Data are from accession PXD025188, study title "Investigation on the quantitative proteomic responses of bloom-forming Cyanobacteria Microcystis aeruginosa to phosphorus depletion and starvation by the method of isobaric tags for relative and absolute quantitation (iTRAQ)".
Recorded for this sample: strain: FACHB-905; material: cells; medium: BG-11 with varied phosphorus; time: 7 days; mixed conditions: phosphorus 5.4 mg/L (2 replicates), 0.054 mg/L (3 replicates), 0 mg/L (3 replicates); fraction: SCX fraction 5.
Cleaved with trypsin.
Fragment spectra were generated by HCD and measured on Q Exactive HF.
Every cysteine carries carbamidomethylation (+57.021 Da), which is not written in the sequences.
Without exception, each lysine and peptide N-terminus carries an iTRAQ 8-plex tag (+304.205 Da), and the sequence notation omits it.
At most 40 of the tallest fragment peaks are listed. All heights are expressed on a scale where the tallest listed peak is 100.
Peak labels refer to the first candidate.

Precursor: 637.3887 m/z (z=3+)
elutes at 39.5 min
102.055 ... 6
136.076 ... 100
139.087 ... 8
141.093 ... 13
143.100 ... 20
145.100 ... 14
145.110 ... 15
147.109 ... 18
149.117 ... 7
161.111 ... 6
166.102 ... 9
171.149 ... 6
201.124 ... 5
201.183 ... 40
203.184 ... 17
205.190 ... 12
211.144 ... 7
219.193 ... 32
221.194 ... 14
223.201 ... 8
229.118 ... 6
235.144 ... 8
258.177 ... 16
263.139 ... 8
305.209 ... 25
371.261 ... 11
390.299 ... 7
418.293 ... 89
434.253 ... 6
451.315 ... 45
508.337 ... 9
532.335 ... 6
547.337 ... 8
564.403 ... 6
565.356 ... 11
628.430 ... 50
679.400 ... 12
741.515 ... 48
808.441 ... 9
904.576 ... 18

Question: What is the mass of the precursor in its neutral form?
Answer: Evaluating 3 × (m/z − 1.00728) gives 1909.144 Da.

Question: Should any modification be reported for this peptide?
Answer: No modifications to list.

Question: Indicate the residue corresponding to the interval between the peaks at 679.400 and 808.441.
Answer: The two peaks differ by 129.041; this matches glutamate (E), residue mass 129.043.

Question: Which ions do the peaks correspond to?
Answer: 451.315: y1 +K | 565.356: y2 +N | 679.400: y3 +N | 808.441: y4 +E | 418.293: b1 +L | 628.430: b3 +PI | 741.515: b4 +I | 904.576: b5 +Y | 390.299: a1 | 201.124: internal VE-28 | 211.144: internal PI | 229.118: internal VE | 235.144: internal YV-28 | 263.139: internal YV | 102.055: E immonium | 136.076: Y immonium | 305.209: whole tag

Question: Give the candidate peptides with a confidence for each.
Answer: LPIIYVVENNK
Probability correct: 99%

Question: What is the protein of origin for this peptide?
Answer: Pyruvate dehydrogenase E1 component subunit alpha (pdhA, B0JTH0), residues 187 to 197.